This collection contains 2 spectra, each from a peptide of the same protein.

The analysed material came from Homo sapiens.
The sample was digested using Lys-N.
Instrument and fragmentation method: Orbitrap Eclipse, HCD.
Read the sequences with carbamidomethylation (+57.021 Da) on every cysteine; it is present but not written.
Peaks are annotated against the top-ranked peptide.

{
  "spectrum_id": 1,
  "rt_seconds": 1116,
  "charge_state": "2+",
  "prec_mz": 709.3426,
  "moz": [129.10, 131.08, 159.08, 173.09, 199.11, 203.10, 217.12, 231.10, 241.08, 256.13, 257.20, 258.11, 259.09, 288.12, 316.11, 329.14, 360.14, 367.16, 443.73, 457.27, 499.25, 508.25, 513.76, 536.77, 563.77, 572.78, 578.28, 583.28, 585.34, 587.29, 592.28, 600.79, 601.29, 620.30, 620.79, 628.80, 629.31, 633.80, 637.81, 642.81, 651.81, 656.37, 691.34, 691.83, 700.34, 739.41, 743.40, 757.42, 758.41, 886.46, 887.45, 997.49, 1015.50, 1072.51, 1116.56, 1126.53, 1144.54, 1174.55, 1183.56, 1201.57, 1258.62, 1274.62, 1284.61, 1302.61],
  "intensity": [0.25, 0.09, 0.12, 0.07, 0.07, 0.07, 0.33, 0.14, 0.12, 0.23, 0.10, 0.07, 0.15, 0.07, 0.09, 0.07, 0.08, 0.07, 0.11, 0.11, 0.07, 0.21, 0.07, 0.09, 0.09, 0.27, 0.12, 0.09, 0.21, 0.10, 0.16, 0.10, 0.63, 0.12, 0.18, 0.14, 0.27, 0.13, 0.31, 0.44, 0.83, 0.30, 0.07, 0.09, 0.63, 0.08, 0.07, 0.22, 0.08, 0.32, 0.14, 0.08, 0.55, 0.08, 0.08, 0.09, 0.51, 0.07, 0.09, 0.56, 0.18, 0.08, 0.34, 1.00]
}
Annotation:
y(2) 217.12
b(2) 257.20
b(4) 457.27
b(6) 585.34
b(7) 656.37
b(8) 757.42
b(9) 886.46
b(9)²⁺ 443.73
b(10) 1015.50
b(10)²⁺ 508.25
b(11) 1144.54
b(11)²⁺ 572.78
b(12) 1201.57
b(12)²⁺ 601.29
b(13) 1302.61
b(13)²⁺ 651.81
y(2)-H2O 199.11
y(3)-H2O 256.13
b(8)-H2O 739.41
b(10)-H2O 997.49
b(10)-H2O²⁺ 499.25
b(11)-H2O 1126.53
b(11)-H2O²⁺ 563.77
b(12)-H2O 1183.56
b(12)-H2O²⁺ 592.28
b(13)-H2O 1284.61
b(13)-H2O²⁺ 642.81
a(13) 1274.62
precursor-H2O²⁺ 700.34
internal-GT-CO 131.08
internal-GT 159.08
internal-AT 173.09
internal-TE-CO 203.10
internal-TE 231.10
internal-EE-H2O 241.08
internal-AEG 258.11
internal-EE 259.09
internal-EGT 288.12
internal-EEG 316.11
internal-AEGA 329.14
internal-TEE 360.14
Peptide call: KKAEGAATEEEGTP (0.99)

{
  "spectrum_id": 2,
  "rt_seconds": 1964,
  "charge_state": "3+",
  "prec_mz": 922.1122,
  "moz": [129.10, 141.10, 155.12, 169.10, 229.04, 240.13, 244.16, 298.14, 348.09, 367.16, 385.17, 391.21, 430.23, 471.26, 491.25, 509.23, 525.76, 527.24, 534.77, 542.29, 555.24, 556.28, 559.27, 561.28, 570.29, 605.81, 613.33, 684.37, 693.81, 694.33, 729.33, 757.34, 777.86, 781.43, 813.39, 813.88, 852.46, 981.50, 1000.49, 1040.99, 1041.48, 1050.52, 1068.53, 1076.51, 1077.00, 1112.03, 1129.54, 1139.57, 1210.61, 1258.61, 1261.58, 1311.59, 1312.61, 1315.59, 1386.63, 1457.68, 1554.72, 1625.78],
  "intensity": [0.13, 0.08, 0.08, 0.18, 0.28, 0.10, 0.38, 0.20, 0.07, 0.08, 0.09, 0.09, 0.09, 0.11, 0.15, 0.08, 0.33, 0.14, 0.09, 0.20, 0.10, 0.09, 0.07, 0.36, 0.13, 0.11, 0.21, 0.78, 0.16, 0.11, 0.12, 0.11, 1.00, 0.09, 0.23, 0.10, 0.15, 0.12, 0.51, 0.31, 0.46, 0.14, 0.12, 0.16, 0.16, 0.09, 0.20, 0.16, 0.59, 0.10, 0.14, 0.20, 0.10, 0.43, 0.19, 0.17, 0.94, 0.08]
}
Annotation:
y(2) 244.16
y(4) 430.23
y(5) 559.27
y(9) 1000.49
y(10) 1129.54
y(12) 1315.59
y(13) 1386.63
y(14) 1457.68
y(14)²⁺ 729.33
y(15) 1554.72
y(15)²⁺ 777.86
y(16) 1625.78
y(16)²⁺ 813.39
y(21)²⁺ 1040.99
y(22)²⁺ 1076.51
y(23)²⁺ 1112.03
b(5) 471.26
b(6) 542.29
b(7) 613.33
b(8) 684.37
b(9) 781.43
b(9)²⁺ 391.21
b(10) 852.46
b(11) 981.50
b(11)²⁺ 491.25
b(12) 1068.53
b(12)²⁺ 534.77
b(13) 1139.57
b(13)²⁺ 570.29
b(14) 1210.61
b(14)²⁺ 605.81
y(1)-H2O 129.10
y(10)-H2O²⁺ 556.28
b(12)-H2O 1050.52
b(12)-H2O²⁺ 525.76
b(13)-H2O²⁺ 561.28
internal-AP-CO 141.10
internal-AP 169.10
internal-AAP 240.13
internal-PAE 298.14
internal-PAES 385.17
Peptide call: KAAEAAAAPAESAAPAAGEEPSKEEGEPK (0.99)

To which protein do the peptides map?
Brain acid soluble protein 1 (BASP1, P80723).

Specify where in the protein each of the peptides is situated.
KKAEGAATEEEGTP (24-37), KAAEAAAAPAESAAPAAGEEPSKEEGEPK (121-149).

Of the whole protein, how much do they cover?
19% coverage, from 43 of 227 residues.